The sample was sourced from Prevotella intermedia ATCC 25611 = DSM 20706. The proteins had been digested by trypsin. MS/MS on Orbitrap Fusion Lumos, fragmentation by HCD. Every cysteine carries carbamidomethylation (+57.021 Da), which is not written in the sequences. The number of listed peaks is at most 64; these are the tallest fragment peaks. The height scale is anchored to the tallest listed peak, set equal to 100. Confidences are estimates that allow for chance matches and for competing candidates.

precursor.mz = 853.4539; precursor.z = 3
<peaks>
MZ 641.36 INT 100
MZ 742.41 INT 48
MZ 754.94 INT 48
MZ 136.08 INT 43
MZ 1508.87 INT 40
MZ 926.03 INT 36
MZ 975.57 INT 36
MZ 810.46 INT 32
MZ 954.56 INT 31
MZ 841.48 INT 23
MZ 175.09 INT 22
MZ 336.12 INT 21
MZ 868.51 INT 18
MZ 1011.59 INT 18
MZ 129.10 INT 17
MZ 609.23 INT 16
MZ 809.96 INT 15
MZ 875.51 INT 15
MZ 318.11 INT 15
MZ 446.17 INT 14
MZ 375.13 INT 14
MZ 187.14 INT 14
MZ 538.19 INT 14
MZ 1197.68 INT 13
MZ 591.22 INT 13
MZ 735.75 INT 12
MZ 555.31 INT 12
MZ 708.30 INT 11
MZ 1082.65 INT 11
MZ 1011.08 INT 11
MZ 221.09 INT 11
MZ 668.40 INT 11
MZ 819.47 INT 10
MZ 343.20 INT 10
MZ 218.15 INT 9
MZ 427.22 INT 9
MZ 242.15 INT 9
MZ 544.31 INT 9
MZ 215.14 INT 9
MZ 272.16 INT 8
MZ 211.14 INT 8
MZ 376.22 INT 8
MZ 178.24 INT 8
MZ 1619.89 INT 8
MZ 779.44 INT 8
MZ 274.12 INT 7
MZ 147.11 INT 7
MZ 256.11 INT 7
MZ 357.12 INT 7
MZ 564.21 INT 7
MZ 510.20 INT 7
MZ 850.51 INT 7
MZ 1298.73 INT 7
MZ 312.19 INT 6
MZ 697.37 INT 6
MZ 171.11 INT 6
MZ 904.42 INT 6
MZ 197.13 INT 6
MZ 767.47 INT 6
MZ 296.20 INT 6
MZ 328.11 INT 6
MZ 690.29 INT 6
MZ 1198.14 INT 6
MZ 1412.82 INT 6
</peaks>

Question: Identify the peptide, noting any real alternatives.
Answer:
1. YGDW[Oxidation]AVTIQPLTDKLVTPPASAAK [fairly confident]

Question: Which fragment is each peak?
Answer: 641.36 (y(7)); 742.41 (y(8)); 754.94 (y(15)++); 136.08 (Imm-Y); 1508.87 (y(15)); 926.03 (y(18)++); 975.57 (y(19)++); 810.46 (y(16)-NH3++); 954.56 (y(10)); 841.48 (y(9)); 336.12 (b(3)); 1011.59 (y(20)++ isotope); 129.10 (y(1)-H2O); 609.23 (b(5)); 809.96 (y(16)-H2O++); 875.51 (y(17)++); 318.11 (b(3)-H2O); 446.17 (GDW[Oxidation]A internal); 375.13 (GDW[Oxidation] internal); 187.14 (TI-CO internal); 538.19 (b(4)); 1197.68 (y(12)); 591.22 (b(5)-H2O); 555.31 (PLTDK internal); 708.30 (b(6)); 1082.65 (y(11)); 1011.08 (y(20)++); 221.09 (b(2)); 668.40 (PLTDKL internal); 343.20 (TIQ internal); 218.15 (y(2)); 427.22 (PLTD internal); 242.15 (IQ internal); 544.31 (y(6)); 215.14 (TI internal); 272.16 (y(3)-NH3); 211.14 (PL internal); 376.22 (y(4)); 1619.89 (y(16)-NH3); 274.12 (W[Oxidation]A internal); 147.11 (y(1)); 510.20 (a(4)); 1298.73 (y(13)); 312.19 (PLT internal); 171.11 (AV internal); 904.42 (b(8)-H2O); 197.13 (TI-H2O internal); 690.29 (b(6)-H2O); 1198.14 (y(23)++)

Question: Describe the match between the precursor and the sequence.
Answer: The calculated m/z comes out at 853.4549, for an error of -1.1 ppm.